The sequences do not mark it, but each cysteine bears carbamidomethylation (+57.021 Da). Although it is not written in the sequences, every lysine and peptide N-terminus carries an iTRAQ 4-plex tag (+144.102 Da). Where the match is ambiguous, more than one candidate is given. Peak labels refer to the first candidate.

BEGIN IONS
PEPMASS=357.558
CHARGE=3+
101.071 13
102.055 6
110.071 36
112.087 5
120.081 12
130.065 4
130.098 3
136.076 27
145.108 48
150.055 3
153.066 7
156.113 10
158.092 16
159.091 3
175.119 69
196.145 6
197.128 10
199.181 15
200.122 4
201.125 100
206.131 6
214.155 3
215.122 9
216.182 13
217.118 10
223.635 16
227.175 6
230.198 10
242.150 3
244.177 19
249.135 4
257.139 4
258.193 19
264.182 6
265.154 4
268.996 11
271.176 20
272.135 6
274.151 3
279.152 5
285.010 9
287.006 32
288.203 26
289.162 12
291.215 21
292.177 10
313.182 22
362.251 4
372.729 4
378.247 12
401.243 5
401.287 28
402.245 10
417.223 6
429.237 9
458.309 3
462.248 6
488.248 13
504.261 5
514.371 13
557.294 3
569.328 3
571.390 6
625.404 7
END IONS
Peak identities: [(175.119, "y1"), (145.108, "whole tag"), (110.071, "H immonium"), (401.287, "y3"), (288.203, "y2"), (271.176, "y2-17"), (158.092, "y1-17"), (101.071, "Q immonium"), (514.371, "y4"), (120.081, "F immonium"), (292.177, "b1"), (215.122, "b2^2"), (429.237, "b2"), (625.404, "y5-17"), (264.182, "a1"), (279.152, "b3^2"), (401.243, "a2"), (112.087, "R-17 immonium"), (557.294, "b3")]
Best match: FHQLILR
Reliability: 99%
Also possible: -
Modified residues: only the fixed ones
Elemental formula: C48[13C]3H83N14[15N]O10
Monoisotopic mass: 1069.6518 Da
Share of listed intensity explained: 40%
Backbone bonds with an ion: 6 of 6
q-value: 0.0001
From protein: Ras-related protein M-Ras (Mras, O08989)
Protein's organism: Mus musculus
Residues whose order the peaks leave open: none

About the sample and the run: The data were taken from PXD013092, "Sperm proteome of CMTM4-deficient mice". The sample material stems from Mus musculus. Recorded for this sample: material: sperm; itraq mix: Cmtm4 knockout and wild type. Protein cleavage by trypsin. The measurements were made on Q Exactive.